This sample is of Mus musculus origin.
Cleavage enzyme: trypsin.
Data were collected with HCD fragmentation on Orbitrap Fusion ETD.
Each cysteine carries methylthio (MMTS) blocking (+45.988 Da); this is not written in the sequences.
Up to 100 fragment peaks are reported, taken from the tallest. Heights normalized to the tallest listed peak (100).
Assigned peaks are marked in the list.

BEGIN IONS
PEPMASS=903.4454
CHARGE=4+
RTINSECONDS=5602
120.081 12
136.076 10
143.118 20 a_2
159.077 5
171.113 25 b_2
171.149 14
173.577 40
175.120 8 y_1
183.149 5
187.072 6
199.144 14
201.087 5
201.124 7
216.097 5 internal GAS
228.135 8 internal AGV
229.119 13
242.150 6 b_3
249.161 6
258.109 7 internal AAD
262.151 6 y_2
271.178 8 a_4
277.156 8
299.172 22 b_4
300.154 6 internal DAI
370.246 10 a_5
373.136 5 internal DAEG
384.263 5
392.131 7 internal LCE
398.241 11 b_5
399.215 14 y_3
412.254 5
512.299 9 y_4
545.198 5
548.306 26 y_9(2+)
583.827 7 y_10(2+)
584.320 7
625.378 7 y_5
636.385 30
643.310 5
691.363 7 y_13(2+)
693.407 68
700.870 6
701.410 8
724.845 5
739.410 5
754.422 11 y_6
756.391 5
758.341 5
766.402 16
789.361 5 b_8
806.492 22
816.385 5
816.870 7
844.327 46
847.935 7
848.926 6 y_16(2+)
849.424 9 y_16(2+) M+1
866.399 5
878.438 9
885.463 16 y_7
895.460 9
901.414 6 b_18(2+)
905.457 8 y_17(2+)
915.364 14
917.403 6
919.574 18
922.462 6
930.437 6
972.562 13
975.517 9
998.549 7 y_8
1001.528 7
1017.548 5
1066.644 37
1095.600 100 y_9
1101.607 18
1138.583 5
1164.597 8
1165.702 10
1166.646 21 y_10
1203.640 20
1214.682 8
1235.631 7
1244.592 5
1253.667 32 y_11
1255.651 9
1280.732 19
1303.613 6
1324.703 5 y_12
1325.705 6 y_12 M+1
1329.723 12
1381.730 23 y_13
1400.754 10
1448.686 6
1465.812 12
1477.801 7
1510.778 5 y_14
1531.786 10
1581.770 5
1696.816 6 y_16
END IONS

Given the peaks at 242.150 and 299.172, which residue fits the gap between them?
Gap of 57.022 observed, consistent with residue mass 57.021 for glycine (G).

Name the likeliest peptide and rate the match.
VAAGVLCELAQDKEAADAIDAEGASAPLMELLHSR, 0.99
Apparently also in the isolation window: DLLGQDVFLIGPPGPLR [z=2] - b_2 229.119, y_6 636.385, y_7 693.407, y_8 806.492, y_9 919.574, b_9 1001.528, y_10 1066.644, y_12 1280.732, y_14 1465.812